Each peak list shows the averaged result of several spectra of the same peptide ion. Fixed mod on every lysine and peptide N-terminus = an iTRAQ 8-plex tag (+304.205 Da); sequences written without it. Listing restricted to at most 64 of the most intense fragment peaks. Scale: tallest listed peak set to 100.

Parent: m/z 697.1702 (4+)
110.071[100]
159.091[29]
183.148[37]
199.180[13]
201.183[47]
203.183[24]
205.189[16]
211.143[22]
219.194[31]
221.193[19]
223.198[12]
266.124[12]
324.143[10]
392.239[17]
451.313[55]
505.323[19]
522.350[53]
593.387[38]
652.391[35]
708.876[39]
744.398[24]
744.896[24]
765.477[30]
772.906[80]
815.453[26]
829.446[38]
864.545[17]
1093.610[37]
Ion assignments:
m/z 110.071: H immonium
m/z 772.906: b11++
m/z 451.313: y1
m/z 522.350: y2
m/z 708.876: b9++
m/z 593.387: y3
m/z 829.446: b12++
m/z 183.148: internal PI-CO
m/z 1093.610: b7
m/z 652.391: b3
m/z 765.477: b4
m/z 159.091: W immonium
m/z 744.896: b10++ iso1
m/z 744.398: b10++
m/z 211.143: internal PI
m/z 505.323: b2
m/z 392.239: b1
m/z 864.545: b5
m/z 266.124: internal HAG
m/z 324.143: internal WH
Potential peptides:
1) SLFLVNDWHAGLVPILLAAK | very strong, 99%
Modified residues: only the fixed ones; Monoisotopic mass: 2784.6516 Da; Intensity explained: 79%; Bond coverage: 13 of 19; Protein: Starch synthase 1, chloroplastic/amyloplastic (SS1, Q9FNF2); Residues: 282-301

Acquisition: Biological source: Arabidopsis thaliana. Fragmentation by HCD.